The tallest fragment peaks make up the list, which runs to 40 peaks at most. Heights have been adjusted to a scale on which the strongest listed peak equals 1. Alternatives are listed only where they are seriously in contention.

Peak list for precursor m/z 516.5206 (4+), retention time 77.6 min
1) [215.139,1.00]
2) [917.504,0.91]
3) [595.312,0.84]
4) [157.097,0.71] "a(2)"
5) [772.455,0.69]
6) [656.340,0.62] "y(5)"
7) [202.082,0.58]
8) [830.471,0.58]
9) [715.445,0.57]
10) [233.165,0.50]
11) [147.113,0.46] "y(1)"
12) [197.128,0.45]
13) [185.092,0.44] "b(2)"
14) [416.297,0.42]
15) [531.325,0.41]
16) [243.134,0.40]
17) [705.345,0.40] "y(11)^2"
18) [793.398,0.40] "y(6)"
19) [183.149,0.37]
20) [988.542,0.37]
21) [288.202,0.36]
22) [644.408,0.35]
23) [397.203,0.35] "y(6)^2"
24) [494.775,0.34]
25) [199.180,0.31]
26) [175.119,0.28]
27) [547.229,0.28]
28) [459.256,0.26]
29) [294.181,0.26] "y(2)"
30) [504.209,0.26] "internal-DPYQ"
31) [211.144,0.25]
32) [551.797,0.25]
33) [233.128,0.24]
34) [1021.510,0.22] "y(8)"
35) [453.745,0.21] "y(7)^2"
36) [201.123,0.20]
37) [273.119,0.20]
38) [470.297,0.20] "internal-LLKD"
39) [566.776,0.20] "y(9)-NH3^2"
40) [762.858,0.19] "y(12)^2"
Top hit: SPLLKDPYQDIHAQYFK
Probability: 99%
Could also be: none found
Modified residues: none
Molecular formula: C97H143N23O27
Backbone bonds with an ion: 9 of 16
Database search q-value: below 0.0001
Source protein: Phosphoglucomutase 2 (pgm2, A0A8C4IV70)
Measured neutral mass: 2062.053 Da
Residues whose order the peaks leave open: S1-P2, L3-K5, P7-Q9, A13-Y15

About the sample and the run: The sample analysed here came from Dicentrarchus labrax. The sample: material: liver; time: 85 days of feeding. Protease: trypsin. What were the spectra measured on? Q Exactive.